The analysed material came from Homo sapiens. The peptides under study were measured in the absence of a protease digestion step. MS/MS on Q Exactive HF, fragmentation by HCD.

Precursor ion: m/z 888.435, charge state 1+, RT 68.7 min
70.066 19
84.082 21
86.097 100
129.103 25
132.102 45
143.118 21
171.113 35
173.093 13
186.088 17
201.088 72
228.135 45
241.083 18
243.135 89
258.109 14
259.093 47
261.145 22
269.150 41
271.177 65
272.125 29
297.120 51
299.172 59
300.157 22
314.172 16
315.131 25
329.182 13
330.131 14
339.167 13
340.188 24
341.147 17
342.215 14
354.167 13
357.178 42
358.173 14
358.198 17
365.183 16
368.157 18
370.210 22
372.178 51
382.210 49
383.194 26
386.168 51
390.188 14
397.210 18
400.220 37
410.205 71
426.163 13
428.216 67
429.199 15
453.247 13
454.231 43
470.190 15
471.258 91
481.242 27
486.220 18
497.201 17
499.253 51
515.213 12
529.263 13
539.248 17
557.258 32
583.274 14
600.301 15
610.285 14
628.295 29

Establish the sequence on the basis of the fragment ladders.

In neutral form, the 1+ precursor at m/z 888.435 has a mass of 887.428 Da.

y ladder from the C-terminus, baseline water + proton = 19.018:
y1 132.102: +113.084 = L/I
y2 261.145: +129.043 = E
y3 390.188: +129.043 = E
From the last y ion to the intact peptide (MH+): 498.25 = unidentified residues

The b series is read from the N-terminus and starts from a proton (1.007):
b2 201.088: +200.081 = possibly A + E, or C + P
b3 272.125: +71.037 = A
b(n) 386.168: +114.043 = maybe N, or G + G
b(n) 499.253: +113.085 = L/I
b(n) 628.295: +129.042 = E
Taking water and the last b ion from MH+ leaves 242.13 = possibly E + L/I, or K + N

These singly charged ions give only part of the sequence: [200.081]A[114.043]LEEL. L = Leu or Ile.

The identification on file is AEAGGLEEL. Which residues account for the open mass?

AE weighs 200.080, for the gap of 200.081.
GG weighs 114.043, for the gap of 114.043.
Total: 887.424 Da calculated, 887.428 Da from the precursor.

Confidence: firm, 98%
Explained peaks: 132.10 -> y1, 261.15 -> y2, 390.19 -> y3, 201.09 -> b2, 272.13 -> b3, 386.17 -> b5, 499.25 -> b6, 628.30 -> b7, 243.14 -> y2-18, 372.18 -> y3-18, 368.16 -> b5-18, 481.24 -> b6-18, 610.29 -> b7-18, 173.09 -> a2, 358.17 -> a5, 471.26 -> a6, 600.30 -> a7, 186.09 -> AGG internal, 228.14 -> GGL internal, 258.11 -> EAG internal, 299.17 -> AGGL internal, 300.16 -> GLE internal, 315.13 -> EAGG internal, 357.18 -> GGLE internal, 429.20 -> GLEE internal, 86.10 -> imm(L/I)